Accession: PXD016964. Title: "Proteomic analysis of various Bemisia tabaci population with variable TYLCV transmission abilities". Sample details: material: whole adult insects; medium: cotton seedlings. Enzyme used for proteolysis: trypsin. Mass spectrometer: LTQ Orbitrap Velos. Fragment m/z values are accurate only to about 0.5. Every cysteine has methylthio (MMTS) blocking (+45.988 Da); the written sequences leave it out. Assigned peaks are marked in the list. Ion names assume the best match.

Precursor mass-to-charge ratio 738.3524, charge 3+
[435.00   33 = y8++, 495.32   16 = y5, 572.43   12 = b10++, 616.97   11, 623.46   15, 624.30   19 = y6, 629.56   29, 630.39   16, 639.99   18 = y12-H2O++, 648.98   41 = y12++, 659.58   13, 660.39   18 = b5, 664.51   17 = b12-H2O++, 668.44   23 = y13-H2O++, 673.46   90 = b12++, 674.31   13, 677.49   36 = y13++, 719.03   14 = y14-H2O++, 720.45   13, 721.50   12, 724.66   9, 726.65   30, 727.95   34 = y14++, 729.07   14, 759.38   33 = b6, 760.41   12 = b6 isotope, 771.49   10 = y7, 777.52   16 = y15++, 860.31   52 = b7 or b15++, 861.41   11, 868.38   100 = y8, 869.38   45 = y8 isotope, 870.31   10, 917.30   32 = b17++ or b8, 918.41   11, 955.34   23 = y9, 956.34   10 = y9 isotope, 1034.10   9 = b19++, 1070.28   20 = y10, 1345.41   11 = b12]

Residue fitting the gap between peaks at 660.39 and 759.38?
The gap is 98.99, which matches valine (V), residue mass 99.07.

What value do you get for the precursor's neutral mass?
2212.035 Da, from (m/z − 1.00728) × 3.

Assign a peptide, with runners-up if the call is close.
YFHVIVTGPEDSPFEGGSFK
Confidence: highly likely, 90%

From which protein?
UBC core domain-containing protein (BEMITA_LOCUS1106, A0A9P0A0D0), residues 34 to 53.

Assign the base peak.
At m/z 868.38 the ion is y8, which denotes the last 8 residues (PFEGGSFK), charge 1+.